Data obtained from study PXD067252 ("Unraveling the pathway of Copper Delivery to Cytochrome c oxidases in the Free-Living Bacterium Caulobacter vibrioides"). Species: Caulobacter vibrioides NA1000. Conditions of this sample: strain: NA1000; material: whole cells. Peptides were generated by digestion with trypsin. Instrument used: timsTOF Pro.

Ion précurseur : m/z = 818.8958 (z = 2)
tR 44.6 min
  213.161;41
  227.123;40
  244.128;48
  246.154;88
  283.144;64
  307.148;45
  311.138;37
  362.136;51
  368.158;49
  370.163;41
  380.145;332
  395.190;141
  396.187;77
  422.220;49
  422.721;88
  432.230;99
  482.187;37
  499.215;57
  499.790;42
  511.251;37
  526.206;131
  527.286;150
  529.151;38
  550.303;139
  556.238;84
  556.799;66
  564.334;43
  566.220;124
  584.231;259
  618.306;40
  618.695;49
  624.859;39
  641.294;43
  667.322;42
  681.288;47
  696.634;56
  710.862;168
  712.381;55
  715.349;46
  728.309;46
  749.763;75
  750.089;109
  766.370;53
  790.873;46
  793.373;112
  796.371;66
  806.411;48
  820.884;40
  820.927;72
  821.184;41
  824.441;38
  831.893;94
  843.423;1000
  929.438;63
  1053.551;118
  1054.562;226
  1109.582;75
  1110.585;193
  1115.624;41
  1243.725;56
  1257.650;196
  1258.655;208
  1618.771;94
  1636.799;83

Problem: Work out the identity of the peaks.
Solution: {"246.154": "y2 +AR", "432.230": "y3 +W", "618.306": "y4 +W", "843.423": "y6 +PQ", "422.220": "y6²⁺", "1053.551": "y8 +PL", "527.286": "y8²⁺", "1110.585": "y9 +G", "1257.650": "y10 +F", "710.862": "y11²⁺ +Y", "380.145": "b3 +SEY", "584.231": "b5 +FG", "681.288": "b6 +P", "766.370": "y12-H2O²⁺", "362.136": "b3-H2O", "566.220": "b5-H2O", "556.238": "a5", "283.144": "YF-CO internal", "311.138": "YF internal", "368.158": "YFG internal", "1258.655": "y10 M+1"}

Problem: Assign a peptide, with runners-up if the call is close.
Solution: SEYFGPLPQWWAR
Confidence in the match: very high, 99%

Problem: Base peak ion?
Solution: Peak m/z 843.423 -> y6: the last 6 residues (PQWWAR), charge 1+.

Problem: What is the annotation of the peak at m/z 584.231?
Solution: The ion at m/z 584.231 is b5, corresponding to the first 5 residues (SEYFG), charge 1+.